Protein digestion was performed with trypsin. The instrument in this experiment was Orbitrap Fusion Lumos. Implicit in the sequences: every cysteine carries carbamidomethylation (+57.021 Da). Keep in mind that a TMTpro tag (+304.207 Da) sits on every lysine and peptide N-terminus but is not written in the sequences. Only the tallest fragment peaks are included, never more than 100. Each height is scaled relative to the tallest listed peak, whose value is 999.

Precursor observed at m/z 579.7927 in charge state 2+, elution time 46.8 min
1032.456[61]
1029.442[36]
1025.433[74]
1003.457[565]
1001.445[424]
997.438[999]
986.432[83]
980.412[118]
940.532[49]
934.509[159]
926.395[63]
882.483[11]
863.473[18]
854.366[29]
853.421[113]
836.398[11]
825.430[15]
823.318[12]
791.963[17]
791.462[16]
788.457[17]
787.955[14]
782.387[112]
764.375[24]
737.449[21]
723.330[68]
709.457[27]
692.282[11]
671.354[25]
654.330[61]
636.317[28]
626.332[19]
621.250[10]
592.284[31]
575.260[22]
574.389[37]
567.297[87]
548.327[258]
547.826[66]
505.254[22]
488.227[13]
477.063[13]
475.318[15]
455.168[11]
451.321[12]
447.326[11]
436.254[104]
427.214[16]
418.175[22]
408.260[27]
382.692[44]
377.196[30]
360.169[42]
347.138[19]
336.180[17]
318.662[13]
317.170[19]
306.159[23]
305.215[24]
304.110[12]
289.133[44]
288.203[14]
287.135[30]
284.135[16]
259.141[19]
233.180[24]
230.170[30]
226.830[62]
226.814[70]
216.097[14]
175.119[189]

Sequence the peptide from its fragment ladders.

The neutral mass is 1157.571 Da for the 2+ precursor at m/z 579.7927.

y ions read from the C-terminal end; the starting point is water plus a proton (19.018):
y1 175.119: +156.101 = R
y2 306.159: +131.040 = M
y3 377.196: +71.037 = A
y4 505.254: +128.058 = Q
y5 592.284: +87.030 = S
y6 723.330: +131.046 = M
The last y ion falls 435.25 short of MH+, which corresponds to M with the terminal +304.21

b series from the N-terminal end, starting value H+ (1.007):
b1 436.254: +435.247 = M with the terminal +304.21
b2 567.297: +131.043 = M
b3 654.330: +87.033 = S
b4 782.387: +128.057 = Q
b5 853.421: +71.034 = A
Taking water and the last b ion from MH+ leaves 287.15 = possibly M + R, or T + W

matched_peptide = MMSQAMR; calculated_mass = 1157.568 Da.

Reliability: firm
Assignments: y1 = 175.12 | int. SQA = 287.14 | y2-NH3 = 289.13 | tag ion = 305.22 | y2 = 306.16 | int. MSQ = 347.14 | y3-NH3 = 360.17 | y3 = 377.20 | a1 = 408.26 | int. MSQA = 418.18 | b1 = 436.25 | y4-NH3 = 488.23 | y4 = 505.25 | b2 = 567.30 | y5-NH3 = 575.26 | y5 = 592.28 | a3 = 626.33 | b3-H2O = 636.32 | b3 = 654.33 | y6 = 723.33 | b4-H2O = 764.38 | b4 = 782.39 | a5 = 825.43 | b5-NH3 = 836.40 | b5 = 853.42